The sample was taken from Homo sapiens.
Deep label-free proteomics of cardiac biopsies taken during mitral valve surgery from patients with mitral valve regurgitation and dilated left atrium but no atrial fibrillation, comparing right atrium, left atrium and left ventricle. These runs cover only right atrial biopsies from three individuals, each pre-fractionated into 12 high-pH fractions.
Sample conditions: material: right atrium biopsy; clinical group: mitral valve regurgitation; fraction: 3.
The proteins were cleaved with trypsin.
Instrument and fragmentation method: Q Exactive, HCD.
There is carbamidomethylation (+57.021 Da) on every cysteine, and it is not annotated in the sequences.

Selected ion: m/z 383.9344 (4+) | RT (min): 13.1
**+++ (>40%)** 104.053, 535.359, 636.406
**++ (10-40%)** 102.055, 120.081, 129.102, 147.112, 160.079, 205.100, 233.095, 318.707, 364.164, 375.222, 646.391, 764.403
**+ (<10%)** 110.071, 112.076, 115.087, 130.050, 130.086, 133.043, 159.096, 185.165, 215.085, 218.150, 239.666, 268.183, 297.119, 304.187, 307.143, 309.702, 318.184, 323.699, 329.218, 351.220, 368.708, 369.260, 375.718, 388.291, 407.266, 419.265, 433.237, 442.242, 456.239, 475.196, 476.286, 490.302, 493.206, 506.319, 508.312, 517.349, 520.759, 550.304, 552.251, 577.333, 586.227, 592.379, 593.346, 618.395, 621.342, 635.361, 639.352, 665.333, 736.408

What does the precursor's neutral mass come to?
Computed: 1531.708 Da. Method: (m/z − 1.00728) × 4.

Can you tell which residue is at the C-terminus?
Lysine, K.

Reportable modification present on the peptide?
No, none to report.

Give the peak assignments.
102.055 = E immonium; 110.071 = H immonium; 120.081 = F immonium; 129.102 = y1-H2O; 130.086 = y1-NH3; 133.043 = C(cam) immonium; 147.112 = y1; 185.165 = a2; 307.143 = y2; 318.184 = b5^2; 364.164 = y3; 369.260 = b3; 456.239 = b7^2; 475.196 = y4-H2O; 493.206 = y4; 506.319 = b4; 520.759 = b8^2; 635.361 = b5; 736.408 = a6; 764.403 = b6

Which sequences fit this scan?
VLRHEEFEEGCK
ID confidence: high
Next best: n/a

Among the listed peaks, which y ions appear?
y1, y2, y3 and y4.

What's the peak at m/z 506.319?
m/z 506.319 is identified as b4, representing the first 4 residues (VLRH), charge 1+.

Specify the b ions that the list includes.
b3, b4, b5, b6, b7 and b8.

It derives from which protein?
Isoform 2 of Glyoxalase domain-containing protein 4 (GLOD4, Q9HC38-2), residues 31 to 42 (shared; other genes: 1).